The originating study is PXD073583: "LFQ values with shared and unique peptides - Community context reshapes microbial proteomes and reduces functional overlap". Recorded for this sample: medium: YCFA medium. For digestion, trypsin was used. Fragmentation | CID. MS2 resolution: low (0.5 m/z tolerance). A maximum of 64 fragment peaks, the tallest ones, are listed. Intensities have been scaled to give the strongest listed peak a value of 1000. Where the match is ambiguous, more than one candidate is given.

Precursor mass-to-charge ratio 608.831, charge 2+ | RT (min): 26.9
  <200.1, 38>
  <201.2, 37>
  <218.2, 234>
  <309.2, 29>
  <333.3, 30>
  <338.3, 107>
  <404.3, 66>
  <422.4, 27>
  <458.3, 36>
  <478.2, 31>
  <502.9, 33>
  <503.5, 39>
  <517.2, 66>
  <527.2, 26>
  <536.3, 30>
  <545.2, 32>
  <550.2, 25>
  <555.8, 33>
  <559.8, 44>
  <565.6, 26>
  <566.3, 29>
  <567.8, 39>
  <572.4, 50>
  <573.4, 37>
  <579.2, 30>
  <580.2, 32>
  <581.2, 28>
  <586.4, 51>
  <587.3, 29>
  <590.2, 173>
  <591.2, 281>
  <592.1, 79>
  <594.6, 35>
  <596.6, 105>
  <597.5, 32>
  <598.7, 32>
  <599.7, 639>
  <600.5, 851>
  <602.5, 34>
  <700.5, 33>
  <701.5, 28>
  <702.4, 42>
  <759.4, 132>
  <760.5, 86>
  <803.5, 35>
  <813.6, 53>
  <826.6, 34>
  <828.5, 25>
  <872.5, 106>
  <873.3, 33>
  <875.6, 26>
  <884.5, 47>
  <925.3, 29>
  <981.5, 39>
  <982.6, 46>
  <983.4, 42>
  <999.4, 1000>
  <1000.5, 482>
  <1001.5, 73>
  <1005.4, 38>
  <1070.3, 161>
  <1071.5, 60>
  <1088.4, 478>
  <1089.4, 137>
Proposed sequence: KSELGNALADAK
Certainty: very strong
Elemental formula: C51H89N15O19
Calculated mass: 1215.6459 Da
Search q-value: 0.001
From protein: Putative negative regulator of RcsB-dependent stress response (SAMN02745229_03738, A0A1M6EJB8)
Labelled peaks: 200.1 (y2-H2O), 218.2 (y2), 333.3 (y3), 404.3 (y4), 458.3 (b4), 517.2 (y5), 599.7 (p-H2O²⁺), 700.5 (b7), 702.4 (y7), 759.4 (y8), 813.6 (b8), 872.5 (y9), 884.5 (b9), 981.5 (b10-H2O), 982.6 (b10-NH3), 999.4 (b10), 1000.5 (b10 iso1), 1070.3 (b11), 1088.4 (y11), 1089.4 (y11 iso1)